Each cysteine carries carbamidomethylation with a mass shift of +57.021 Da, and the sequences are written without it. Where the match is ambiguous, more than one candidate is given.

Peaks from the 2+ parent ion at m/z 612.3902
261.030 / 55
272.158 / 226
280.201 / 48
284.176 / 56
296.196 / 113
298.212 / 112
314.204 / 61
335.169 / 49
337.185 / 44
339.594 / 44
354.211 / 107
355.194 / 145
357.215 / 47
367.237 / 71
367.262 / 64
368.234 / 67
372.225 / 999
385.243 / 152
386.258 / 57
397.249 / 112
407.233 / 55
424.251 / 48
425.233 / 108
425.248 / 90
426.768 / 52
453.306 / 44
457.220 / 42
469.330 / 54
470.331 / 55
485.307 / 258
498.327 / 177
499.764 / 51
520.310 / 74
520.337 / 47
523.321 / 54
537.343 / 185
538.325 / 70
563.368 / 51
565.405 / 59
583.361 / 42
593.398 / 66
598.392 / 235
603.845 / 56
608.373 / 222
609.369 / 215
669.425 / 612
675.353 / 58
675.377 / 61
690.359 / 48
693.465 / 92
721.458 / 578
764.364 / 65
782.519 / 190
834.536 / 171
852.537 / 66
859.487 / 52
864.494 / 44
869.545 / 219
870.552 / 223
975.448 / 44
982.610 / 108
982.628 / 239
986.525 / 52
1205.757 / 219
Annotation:
* 372.225 = y3 +PQK
* 485.307 = y4 +L
* 598.392 = y5 +L
* 669.425 = y6 +A
* 782.519 = y7 +L
* 869.545 = y8 +S
* 982.628 = y9 +L
* 354.211 = y3-H2O
* 355.194 = y3-NH3
* 426.768 = y8-NH3^2+
* 424.251 = b4-H2O
* 425.233 = b4-NH3
* 537.343 = b5-H2O
* 538.325 = b5-NH3
* 608.373 = b6-H2O
* 721.458 = b7-H2O
* 834.536 = b8-H2O
* 272.158 = internal SLA
* 298.212 = internal LAL
* 385.243 = internal LSLA
* 870.552 = y8 13C
Peptide: QLLSLALLPQK
Reliability: 99%
Elemental formula: C57H102N14O15
Monoisotopic mass: 1222.7649 Da
Mass error: +0.8 ppm
Share of listed intensity explained: 63%
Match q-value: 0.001
Measured neutral mass: 1222.766 Da

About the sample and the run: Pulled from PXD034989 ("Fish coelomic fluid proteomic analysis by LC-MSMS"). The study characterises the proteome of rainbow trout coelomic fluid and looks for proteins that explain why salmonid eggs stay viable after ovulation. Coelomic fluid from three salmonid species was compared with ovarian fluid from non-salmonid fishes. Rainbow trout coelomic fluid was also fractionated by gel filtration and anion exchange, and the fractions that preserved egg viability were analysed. Cleavage enzyme: trypsin. Instrument used: timsTOF Pro.